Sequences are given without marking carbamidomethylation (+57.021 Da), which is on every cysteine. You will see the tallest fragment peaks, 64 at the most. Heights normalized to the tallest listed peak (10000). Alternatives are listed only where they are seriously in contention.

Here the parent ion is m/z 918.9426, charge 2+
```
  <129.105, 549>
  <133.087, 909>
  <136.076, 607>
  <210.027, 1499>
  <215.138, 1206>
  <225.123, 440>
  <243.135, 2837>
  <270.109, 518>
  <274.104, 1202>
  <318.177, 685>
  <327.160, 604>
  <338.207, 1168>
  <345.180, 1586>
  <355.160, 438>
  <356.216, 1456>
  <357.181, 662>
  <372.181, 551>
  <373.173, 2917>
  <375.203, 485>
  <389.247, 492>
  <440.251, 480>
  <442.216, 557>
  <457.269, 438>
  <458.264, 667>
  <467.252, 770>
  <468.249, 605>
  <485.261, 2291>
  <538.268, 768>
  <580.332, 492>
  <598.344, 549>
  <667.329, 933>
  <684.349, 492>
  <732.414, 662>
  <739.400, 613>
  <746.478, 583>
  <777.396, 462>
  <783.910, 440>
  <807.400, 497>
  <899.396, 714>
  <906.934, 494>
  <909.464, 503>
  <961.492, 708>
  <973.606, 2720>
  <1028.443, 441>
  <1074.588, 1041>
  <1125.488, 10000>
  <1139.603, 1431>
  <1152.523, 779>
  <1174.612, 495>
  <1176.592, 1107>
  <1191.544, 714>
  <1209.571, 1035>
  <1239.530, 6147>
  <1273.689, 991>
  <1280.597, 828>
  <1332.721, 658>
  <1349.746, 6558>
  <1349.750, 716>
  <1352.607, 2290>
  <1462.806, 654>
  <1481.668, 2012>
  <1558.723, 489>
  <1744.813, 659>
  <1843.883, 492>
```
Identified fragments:
* 136.08 = immonium Y
* 215.14 = a2
* 225.12 = b2-H2O
* 243.14 = b2
* 338.21 = b3-H2O
* 356.22 = b3
* 375.20 = y3
* 457.27 = a4
* 467.25 = b4-H2O
* 485.26 = b4
* 538.27 = y4
* 580.33 = b5-H2O
* 598.34 = b5
* 899.40 = y7
* 1028.44 = y8
* 1125.49 = y9
* 1239.53 = y10
* 1352.61 = y11
* 1481.67 = y12
Rank 1: EILELNPETMEYEAR (99%)
Calculated monoisotopic mass: 1835.8611 Da
Error: +5.2 ppm
Backbone bonds with an ion: 9 of 14
Neutral mass: 1835.871 Da

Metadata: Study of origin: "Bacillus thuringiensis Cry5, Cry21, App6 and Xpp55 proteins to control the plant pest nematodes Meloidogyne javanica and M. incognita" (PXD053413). This one is from Bacillus thuringiensis. The study tested the toxicity of Bacillus thuringiensis crystal proteins (Cry5, Cry21, App6, Xpp55) against the root-knot nematodes Meloidogyne javanica and M. incognita, in vitro and in planta with wild Bt strains. A single proteomic run was acquired, probably to identify the crystal proteins of a Bt strain. Protein digestion was performed with trypsin. The measurements were made on TripleTOF 6600.